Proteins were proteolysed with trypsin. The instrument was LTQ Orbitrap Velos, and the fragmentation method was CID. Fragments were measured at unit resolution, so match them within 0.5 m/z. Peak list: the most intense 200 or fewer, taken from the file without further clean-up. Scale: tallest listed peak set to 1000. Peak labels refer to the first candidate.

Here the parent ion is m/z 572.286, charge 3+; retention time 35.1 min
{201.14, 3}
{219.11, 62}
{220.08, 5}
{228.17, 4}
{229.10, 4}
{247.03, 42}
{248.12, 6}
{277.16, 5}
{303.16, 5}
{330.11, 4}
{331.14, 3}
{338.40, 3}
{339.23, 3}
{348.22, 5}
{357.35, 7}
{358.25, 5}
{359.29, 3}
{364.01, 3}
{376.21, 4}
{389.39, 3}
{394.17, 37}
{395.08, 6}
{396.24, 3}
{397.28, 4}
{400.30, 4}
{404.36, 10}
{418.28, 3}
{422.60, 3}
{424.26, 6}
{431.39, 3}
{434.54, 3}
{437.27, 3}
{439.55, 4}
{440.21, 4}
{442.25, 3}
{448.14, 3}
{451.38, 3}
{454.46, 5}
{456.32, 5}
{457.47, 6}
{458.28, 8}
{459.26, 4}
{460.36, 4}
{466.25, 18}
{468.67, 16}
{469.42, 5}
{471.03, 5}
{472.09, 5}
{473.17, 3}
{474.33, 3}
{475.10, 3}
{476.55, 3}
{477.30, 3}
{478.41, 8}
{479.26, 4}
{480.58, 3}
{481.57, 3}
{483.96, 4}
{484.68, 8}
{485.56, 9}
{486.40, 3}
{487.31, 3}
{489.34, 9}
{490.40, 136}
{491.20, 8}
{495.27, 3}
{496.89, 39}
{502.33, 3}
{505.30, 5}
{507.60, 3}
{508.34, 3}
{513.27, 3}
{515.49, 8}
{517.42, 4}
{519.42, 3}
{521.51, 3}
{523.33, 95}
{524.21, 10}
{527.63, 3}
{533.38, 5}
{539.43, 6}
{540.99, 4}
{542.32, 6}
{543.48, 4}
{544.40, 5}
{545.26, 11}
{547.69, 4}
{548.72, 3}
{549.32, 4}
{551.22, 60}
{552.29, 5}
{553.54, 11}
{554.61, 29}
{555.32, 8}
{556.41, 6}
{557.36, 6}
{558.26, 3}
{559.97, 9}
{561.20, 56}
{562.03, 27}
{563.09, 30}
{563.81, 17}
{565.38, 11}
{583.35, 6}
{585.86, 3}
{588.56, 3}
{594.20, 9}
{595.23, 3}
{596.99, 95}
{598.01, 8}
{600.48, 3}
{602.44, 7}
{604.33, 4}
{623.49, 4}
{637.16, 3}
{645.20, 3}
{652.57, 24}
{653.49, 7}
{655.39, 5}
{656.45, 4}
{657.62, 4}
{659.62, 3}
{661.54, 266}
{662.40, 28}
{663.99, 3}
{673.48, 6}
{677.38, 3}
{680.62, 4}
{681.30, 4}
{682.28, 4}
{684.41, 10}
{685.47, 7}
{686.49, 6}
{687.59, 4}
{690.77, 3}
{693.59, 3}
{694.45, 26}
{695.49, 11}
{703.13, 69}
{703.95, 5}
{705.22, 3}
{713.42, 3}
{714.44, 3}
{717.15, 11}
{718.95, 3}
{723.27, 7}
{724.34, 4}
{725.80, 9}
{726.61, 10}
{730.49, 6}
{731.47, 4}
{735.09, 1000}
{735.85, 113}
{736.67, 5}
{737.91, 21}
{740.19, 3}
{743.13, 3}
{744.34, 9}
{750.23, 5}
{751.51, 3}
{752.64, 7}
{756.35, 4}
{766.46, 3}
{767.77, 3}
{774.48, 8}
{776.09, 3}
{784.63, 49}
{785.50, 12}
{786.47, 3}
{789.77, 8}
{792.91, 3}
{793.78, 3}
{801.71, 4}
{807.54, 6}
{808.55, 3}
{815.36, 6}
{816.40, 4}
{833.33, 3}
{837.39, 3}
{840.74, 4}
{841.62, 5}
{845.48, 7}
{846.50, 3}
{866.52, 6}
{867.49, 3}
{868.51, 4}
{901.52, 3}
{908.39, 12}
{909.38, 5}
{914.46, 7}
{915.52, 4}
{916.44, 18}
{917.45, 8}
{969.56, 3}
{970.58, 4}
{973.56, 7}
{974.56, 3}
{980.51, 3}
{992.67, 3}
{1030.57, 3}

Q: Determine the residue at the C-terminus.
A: The residue is lysine (K).

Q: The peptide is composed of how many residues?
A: Length: 15 residues.

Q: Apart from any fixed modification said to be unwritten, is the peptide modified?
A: Yes, the peptide bears oxidation on M3.

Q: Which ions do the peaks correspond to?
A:
ion	m/z
y5	694.45
y9²⁺	496.89
y10²⁺ +E	561.20
y11²⁺ +A	596.99
y12²⁺ +E	661.54
y13²⁺ +M(+15.99)	735.09
y13³⁺	490.40
y14²⁺ +V	784.63
b2 +FV	247.03
b3 +M(+15.99)	394.17
y12-H2O²⁺	652.57
a2	219.11
b4 or y14³⁺	523.33
b3 iso1	395.08
y5 iso1	695.49

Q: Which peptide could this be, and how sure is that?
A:
1. FVM(+15.99)EAEGGAIEVYRK - 99%

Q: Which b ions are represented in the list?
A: b2 and b3.

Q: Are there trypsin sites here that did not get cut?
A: 1 skipped, after R14.

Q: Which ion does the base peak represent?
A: The ion at m/z 735.09 is y13²⁺, corresponding to the last 13 residues (MEAEGGAIEVYRK), charge 2+.